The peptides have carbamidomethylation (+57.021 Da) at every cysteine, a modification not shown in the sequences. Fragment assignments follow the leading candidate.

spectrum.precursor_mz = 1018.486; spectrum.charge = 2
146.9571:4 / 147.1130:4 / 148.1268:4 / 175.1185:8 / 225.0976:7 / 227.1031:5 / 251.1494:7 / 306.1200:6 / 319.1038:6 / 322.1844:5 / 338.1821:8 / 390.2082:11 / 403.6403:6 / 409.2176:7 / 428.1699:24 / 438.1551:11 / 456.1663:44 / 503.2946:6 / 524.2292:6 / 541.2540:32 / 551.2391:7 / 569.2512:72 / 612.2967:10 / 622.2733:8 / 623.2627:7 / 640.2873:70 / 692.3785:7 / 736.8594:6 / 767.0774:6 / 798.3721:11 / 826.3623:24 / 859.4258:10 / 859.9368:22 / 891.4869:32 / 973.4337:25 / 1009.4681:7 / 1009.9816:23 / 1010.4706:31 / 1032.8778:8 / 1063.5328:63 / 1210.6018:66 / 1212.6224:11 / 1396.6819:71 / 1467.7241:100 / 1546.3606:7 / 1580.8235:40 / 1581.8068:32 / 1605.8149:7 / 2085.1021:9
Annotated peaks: y1+ (175.1185) | y3+ (390.2082) | y4+ (503.2946) | y8+ (891.4869) | y10+ (1063.5328) | y11+ (1210.6018) | y12+ (1396.6819) | y13+ (1467.7241) | y14+ (1580.8235) | y15++ (859.4258) | b3+ (319.1038) | b4+ (456.1663) | b5+ (569.2512) | b6+ (640.2873) | b7+ (826.3623) | b8+ (973.4337) | b4-H2O+ (438.1551) | b5-H2O+ (551.2391) | b6-H2O+ (622.2733) | a4+ (428.1699) | a5+ (541.2540) | a7+ (798.3721) | precursor-H2O++ (1009.4681) | precursor-NH3++ (1009.9816) | int. SH (225.0976) | int. HL (251.1494) | int. HLA (322.1844) | int. SHL (338.1821) | int. ASHL (409.2176)
Matches:
- CASHLAWFGDSLTSLSQR (high, 99%)
Calculated mass: 2034.9582 Da
Share of listed intensity explained: 80%
Source protein: Transmembrane protein 214 (TMEM214, Q6NUQ4)
Precursor neutral mass: 2034.957 Da

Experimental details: Material from Homo sapiens was analysed. Sample conditions: strain: K562; treatment: none (nuclear proteome); extract: nuclear extract, FASP digest; method: label-free, SAX fractionation; fraction: SAX pH 5. The spectra were recorded with HCD fragmentation.